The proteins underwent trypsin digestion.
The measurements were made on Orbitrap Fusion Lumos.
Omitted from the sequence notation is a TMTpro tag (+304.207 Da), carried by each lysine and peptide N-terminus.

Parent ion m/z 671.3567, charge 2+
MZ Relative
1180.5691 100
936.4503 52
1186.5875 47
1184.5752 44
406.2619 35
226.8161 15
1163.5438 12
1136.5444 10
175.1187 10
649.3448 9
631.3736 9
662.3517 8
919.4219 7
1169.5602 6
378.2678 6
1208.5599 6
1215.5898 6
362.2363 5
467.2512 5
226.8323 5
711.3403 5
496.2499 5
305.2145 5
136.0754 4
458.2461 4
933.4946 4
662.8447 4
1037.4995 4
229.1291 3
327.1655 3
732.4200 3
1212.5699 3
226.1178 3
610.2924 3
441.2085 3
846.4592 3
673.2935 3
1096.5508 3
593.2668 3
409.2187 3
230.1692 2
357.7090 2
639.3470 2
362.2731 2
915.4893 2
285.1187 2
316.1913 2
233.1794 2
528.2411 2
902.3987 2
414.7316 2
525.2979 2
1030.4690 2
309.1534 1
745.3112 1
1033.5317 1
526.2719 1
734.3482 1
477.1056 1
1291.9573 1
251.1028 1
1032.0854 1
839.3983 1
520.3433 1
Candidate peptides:
1. TPQTNSYAR (very high)
Theoretical neutral mass: 1340.7009 Da
Precursor mass error: -1.5 ppm
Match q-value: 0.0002
Observed mass: 1340.699 Da
Order not fixed by the main ion series: none
Peak annotations: 175.1187 y1 +R, 409.2187 y3 +YA, 496.2499 y4 +S, 610.2924 y5 +N, 711.3403 y6 +T, 839.3983 y7 +Q, 936.4503 y8 +P, 406.2619 b1 +T, 631.3736 b3 +PQ, 732.4200 b4 +T, 846.4592 b5 +N, 933.4946 b6 +S, 1096.5508 b7 +Y, 229.1291 y2-NH3, 593.2668 y5-NH3, 919.4219 y8-NH3, 915.4893 b6-H2O, 378.2678 a1, 662.3517 prec-H2O 2+, 662.8447 prec-NH3 2+, 309.1534 int. PQT-H2O, 327.1655 int. PQT, 441.2085 int. PQTN, 528.2411 int. PQTNS, 136.0754 imm. Y, 305.2145 cleaved tag